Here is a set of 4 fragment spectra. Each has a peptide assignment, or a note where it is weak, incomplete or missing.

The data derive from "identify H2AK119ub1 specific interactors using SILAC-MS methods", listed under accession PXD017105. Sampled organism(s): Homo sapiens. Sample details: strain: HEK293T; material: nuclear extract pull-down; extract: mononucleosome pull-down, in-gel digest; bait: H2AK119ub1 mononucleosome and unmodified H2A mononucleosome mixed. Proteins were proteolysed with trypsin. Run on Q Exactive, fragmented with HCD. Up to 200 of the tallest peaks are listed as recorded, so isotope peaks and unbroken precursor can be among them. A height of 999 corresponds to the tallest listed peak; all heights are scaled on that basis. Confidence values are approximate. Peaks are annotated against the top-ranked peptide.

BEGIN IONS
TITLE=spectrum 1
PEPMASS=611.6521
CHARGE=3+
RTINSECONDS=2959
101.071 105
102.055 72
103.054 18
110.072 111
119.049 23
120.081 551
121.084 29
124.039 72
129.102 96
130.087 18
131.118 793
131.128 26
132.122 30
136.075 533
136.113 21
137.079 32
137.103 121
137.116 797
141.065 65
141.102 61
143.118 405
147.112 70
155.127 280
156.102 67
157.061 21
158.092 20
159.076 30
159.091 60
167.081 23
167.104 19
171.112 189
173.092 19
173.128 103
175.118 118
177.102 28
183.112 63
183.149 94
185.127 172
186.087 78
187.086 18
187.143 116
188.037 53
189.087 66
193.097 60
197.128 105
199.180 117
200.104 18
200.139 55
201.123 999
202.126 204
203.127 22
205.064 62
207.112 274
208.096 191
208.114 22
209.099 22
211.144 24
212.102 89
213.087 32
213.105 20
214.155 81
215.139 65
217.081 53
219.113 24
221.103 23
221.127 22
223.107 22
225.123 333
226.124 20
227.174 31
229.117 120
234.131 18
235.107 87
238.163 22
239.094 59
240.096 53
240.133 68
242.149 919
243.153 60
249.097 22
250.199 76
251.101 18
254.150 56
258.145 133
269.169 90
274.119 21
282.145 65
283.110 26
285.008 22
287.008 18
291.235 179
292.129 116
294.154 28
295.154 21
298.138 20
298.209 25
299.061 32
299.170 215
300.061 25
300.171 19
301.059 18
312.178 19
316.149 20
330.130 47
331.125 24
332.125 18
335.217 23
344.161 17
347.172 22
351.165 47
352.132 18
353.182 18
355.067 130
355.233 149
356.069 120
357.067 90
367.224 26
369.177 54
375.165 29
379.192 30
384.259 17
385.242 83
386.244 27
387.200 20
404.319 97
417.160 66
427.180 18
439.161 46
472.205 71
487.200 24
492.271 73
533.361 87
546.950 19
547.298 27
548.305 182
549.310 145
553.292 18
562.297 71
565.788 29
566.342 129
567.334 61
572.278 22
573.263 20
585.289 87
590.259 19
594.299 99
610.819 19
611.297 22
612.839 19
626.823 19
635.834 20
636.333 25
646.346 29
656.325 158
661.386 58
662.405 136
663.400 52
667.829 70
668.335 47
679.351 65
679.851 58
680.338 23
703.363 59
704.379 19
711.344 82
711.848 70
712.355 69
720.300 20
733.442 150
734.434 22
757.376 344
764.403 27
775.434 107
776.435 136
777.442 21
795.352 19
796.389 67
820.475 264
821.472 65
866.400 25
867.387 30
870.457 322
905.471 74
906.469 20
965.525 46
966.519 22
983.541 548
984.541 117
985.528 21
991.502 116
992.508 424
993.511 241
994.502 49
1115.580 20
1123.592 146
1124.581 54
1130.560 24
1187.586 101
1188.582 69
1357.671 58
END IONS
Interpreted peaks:
ion	m/z
y1	155.127
y2	291.235
y3	404.319
y4	533.361
y5	662.405
y6	733.442
y6^2	367.224
y7	820.475
y8	983.541
y8^2	492.271
y9	1130.560
y9^2	565.788
y10	1187.586
y10^2	594.299
y11^2	667.829
y12^2	711.344
b2	242.149
b3	299.170
b6	646.346
y1-H2O	137.116
y8-H2O	965.525
y10-CH4SO	1123.592
y10-CH4SO^2	562.297
y10-H2O^2	585.289
y11-CH4SO^2	635.834
y12-CH4SO^2	679.351
b2-NH3	225.123
b3-NH3	282.145
a2	214.155
internal GIS-H2O	240.133
internal GIS	258.145
internal SFG-H2O	274.119
internal SFG	292.129
internal AEE	330.130
internal FGM[Oxidation]	352.132
internal SAEE	417.160
internal SFGM[Oxidation]	439.161
Imm-Q	101.071
Imm-E	102.055
Imm-F	120.081
Imm-Y	136.075
Imm-F isotope	121.084
Imm-Y isotope	137.079
b2-NH3 isotope	226.124
b2 isotope	243.153
b3 isotope	300.171
y11-CH4SO^2 isotope	636.333
y11^2 isotope	668.335
y12-CH4SO^2 isotope	679.851
y12^2 isotope	711.848
y12^2 2nd isotope	712.355
y7 isotope	821.472
y8 isotope	984.541
y10 isotope	1188.582
Peptide candidates:
  LQGISFGM[Oxidation]YSAEELK[Label:13C(6)15N(2)]K[Label:13C(6)15N(2)] - confident, 99%

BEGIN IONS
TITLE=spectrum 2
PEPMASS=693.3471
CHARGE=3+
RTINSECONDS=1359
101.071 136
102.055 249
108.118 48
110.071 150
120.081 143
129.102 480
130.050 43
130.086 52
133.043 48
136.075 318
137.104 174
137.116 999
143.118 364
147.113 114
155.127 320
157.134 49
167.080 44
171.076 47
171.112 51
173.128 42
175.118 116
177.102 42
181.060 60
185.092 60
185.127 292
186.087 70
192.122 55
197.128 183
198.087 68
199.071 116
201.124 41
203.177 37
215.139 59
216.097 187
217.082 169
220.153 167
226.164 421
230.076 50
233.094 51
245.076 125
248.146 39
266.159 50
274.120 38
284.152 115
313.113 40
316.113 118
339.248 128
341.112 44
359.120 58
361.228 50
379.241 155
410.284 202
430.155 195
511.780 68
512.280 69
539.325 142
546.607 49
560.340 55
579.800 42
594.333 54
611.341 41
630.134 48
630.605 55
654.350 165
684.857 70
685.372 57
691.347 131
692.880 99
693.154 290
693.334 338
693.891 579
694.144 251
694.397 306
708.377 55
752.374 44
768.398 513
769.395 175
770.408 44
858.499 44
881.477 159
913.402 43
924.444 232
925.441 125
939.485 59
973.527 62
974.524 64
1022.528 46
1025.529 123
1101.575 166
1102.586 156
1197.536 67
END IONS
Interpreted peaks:
ion	m/z
y1	155.127
y2	226.164
y3	339.248
y4	410.284
y5	539.325
y6	654.350
y7	768.398
y8	881.477
y10	1025.529
b2	266.159
b3	379.241
b5	594.333
b6	708.377
b8	924.444
b11	1197.536
y1-H2O	137.116
b2-H2O	248.146
b3-H2O	361.228
b6-NH3	691.347
internal DEA	316.113
internal NDE	359.120
internal NDEA	430.155
Imm-Q	101.071
Imm-E	102.055
y7 isotope	769.395
b8 isotope	925.441
Peptide candidates:
  K[Label:13C(6)15N(2)]ELSQNTDESGLNDEAIAK[Label:13C(6)15N(2)] - confident, 99%

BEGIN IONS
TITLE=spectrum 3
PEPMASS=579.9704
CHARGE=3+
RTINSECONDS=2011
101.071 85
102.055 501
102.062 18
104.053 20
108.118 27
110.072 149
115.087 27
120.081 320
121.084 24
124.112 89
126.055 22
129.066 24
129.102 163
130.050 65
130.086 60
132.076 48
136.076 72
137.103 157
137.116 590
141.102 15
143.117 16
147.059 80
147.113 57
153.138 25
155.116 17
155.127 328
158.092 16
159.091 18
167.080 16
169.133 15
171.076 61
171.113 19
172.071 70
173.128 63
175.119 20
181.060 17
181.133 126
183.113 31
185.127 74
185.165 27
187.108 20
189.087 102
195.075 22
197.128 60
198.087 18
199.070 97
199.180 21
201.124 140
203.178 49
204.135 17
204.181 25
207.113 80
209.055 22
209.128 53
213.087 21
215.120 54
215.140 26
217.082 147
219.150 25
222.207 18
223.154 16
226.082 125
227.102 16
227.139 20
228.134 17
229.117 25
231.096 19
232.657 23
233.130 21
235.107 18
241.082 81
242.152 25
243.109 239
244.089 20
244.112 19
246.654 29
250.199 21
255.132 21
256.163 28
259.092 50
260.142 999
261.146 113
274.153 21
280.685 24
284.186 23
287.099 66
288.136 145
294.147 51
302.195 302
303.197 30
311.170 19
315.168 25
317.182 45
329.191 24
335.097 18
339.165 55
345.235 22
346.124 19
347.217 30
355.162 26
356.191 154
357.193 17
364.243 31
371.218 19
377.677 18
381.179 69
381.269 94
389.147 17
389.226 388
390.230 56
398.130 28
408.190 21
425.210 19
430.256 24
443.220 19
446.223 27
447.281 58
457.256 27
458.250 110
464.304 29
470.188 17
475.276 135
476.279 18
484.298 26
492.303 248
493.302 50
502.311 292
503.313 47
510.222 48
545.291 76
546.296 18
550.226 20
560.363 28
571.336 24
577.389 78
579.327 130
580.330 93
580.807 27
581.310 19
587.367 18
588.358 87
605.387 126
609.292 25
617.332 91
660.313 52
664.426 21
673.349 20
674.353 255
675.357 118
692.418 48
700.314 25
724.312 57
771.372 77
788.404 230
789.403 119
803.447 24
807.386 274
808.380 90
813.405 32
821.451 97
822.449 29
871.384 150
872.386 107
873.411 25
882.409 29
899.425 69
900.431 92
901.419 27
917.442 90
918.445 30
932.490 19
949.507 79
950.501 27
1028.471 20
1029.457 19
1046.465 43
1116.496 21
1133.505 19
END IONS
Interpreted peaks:
ion	m/z
y1	155.127
y2	302.195
y3	389.226
y4	502.311
y5	617.332
y6	674.353
y7	788.404
y8	917.442
y10	1133.505
b2	250.199
b3	364.243
b4	492.303
b4^2	246.654
b5	605.387
b6	692.418
b7	821.451
y1-H2O	137.116
y2-H2O	284.186
y3-H2O	371.218
y4-H2O	484.298
y7-NH3	771.372
y8-H2O	899.425
y9-H2O	1028.471
y9-NH3	1029.457
y10-NH3	1116.496
b3-NH3	347.217
b4-NH3	475.276
b5-H2O	587.367
b5-NH3	588.358
b7-H2O	803.447
b8-H2O	932.490
a2	222.207
a4	464.304
a5	577.389
a6	664.426
internal NGD	287.099
internal SEE	346.124
internal INQ	356.191
Imm-Q	101.071
Imm-E	102.055
Imm-F	120.081
Imm-F isotope	121.084
y2 isotope	303.197
internal INQ isotope	357.193
y3 isotope	390.230
b4-NH3 isotope	476.279
b4 isotope	493.302
y4 isotope	503.313
y6 isotope	675.357
y7 isotope	789.403
b7 isotope	822.449
y8 isotope	918.445
Peptide candidates:
  K[Label:13C(6)15N(2)]INQLSEENGDLSFK[Label:13C(6)15N(2)] - confident, 99%

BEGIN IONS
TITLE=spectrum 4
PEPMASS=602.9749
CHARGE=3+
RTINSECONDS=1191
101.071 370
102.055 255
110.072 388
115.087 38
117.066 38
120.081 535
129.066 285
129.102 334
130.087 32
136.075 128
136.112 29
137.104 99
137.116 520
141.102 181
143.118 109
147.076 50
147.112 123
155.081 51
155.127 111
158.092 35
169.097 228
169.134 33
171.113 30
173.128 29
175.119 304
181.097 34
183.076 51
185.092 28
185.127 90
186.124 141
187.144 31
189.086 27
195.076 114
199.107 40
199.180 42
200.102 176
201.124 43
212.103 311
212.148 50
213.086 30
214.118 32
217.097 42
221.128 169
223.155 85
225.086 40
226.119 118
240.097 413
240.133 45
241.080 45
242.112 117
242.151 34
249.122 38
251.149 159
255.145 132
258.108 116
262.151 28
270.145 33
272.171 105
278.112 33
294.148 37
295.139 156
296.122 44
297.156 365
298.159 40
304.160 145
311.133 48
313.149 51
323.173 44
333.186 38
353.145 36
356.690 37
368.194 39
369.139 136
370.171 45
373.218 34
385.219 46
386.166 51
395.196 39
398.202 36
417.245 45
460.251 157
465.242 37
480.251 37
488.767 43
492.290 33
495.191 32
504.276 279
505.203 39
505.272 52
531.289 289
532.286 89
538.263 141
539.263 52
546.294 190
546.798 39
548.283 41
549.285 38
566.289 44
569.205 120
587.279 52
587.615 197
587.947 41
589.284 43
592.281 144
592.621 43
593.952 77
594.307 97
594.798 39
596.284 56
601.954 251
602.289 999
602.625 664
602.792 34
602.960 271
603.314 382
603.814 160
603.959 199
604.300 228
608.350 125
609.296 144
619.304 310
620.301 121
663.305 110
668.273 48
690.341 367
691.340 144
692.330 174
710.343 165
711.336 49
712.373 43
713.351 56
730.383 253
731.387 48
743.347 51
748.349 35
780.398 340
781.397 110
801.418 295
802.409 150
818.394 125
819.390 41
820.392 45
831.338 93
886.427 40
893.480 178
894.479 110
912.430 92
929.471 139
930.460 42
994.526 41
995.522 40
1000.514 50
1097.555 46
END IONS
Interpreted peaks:
ion	m/z
y1	175.119
y2	272.171
y3	373.218
y4	460.251
y5	531.289
y7	730.383
y8	801.418
y9	929.471
y9^2	465.242
y10	1000.514
y11	1097.555
b2	242.112
b3	313.149
b4	370.171
b6	538.263
b7	609.296
b8	710.343
y1-NH3	158.092
y2-NH3	255.145
y7-H2O	712.373
y7-NH3	713.351
y7-H2O^2	356.690
b3-H2O	295.139
b8-H2O	692.330
a1	117.066
a2	214.118
internal PAG	226.119
internal PAA	240.133
internal ATP	270.145
internal PAQ	297.156
internal PAGP	323.173
internal PAQA	368.194
internal TPAQ	398.202
Imm-Q	101.071
internal PAQ isotope	298.159
b6 isotope	539.263
y7 isotope	731.387
Peptide candidates:
  [Carbamidomethyl]-SPAGPAATPAQAQAASTPR - tentative, 45%